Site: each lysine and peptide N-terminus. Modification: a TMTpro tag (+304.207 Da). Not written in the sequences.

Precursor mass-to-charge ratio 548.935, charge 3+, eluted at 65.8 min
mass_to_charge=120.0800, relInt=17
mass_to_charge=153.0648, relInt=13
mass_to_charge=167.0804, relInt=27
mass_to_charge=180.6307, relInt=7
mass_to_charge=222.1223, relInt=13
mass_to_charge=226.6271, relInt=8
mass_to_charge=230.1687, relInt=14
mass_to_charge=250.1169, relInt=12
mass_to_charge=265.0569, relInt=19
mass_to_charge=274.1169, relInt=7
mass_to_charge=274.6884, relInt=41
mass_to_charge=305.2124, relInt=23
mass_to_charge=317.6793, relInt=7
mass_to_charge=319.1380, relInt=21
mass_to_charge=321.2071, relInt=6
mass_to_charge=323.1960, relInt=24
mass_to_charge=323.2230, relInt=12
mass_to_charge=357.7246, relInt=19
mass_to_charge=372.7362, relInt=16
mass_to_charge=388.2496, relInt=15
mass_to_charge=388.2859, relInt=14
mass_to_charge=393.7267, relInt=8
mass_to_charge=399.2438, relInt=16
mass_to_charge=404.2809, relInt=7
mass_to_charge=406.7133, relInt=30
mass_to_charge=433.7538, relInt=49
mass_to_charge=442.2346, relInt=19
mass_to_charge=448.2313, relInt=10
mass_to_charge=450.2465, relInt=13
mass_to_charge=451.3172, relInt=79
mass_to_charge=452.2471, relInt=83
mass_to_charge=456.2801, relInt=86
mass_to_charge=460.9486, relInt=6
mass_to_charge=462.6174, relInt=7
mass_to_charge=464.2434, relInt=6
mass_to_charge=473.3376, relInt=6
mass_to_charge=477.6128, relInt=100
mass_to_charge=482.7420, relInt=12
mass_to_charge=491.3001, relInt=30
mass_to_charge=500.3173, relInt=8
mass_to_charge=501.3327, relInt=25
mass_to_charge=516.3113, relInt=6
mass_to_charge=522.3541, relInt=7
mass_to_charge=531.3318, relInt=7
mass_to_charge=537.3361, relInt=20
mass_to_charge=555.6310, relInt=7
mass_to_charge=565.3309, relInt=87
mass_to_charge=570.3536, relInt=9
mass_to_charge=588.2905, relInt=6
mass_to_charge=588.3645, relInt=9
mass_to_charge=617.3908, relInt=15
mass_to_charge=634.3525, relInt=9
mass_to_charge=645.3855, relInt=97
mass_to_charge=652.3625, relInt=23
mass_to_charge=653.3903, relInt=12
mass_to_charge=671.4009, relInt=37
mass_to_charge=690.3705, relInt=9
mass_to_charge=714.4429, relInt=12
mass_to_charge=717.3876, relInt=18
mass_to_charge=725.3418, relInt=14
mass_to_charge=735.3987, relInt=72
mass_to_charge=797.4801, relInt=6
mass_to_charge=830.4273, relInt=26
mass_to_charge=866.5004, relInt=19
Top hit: M[+15.9949]IST[+79.9663]PS[+79.9663]PK
Probability: 95%
Mods: oxidation on M1, phosphorylation on T4 and phosphorylation on S6 | Molecular formula: C53[13C]14H117N11[15N]4O25P2S | Monoisotopic mass: 1643.7892 Da | Share of listed intensity explained: 38% | Bonds covered: 6 of 7 | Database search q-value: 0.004 | Measured neutral mass: 1643.783 Da | Order not fixed by the main ion series: P5-S6
Identified fragments: 274.6884 y2^2+, 305.2124 cleaved tag, 357.7246 y4-98^2+, 406.7133 y4^2+, 448.2313 y5-98^2+, 451.3172 y1, 452.2471 b1, 501.3327 b2-64, 537.3361 a2, 565.3309 b2, 588.3645 b3-64, 617.3908 y3-98, 634.3525 b3-18, 652.3625 b3, 714.4429 y4-98, 735.3987 b4-98

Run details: Phosphoproteomics runs (pSer/pThr/pTyr) of TMT-labelled multiplexed samples, acquired in several TMT batches, each fractionated before LC-MS. Recorded for this sample: fraction: 5. enzyme=trypsin. Fragmentation was carried out by HCD.